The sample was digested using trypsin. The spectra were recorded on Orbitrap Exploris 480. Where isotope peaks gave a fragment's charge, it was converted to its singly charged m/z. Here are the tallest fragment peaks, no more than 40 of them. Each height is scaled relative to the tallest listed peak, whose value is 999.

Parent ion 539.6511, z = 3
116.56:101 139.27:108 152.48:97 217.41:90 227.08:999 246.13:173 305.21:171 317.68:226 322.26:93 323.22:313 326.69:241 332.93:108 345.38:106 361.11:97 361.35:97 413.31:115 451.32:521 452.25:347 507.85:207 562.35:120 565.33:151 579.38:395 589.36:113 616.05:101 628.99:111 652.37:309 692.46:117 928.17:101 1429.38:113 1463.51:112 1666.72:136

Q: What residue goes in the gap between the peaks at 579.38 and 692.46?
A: That is a gap of 113.08, so it matches leucine or isoleucine (L/I) (residue mass 113.08).

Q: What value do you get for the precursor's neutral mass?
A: It comes to 1615.931 Da, via (m/z − 1.00728) × 3.

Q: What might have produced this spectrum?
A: [TMTpro]-M[Oxidation]ISLC[Carbamidomethyl]LQK[TMTpro]
Estimated probability: 0.99

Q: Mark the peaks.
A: 305.21 [whole tag]; 451.32 [y1+]; 452.25 [b1+]; 562.35 [y2-NH3+]; 565.33 [b2+]; 579.38 [y2+]; 652.37 [b3+]; 692.46 [y3+]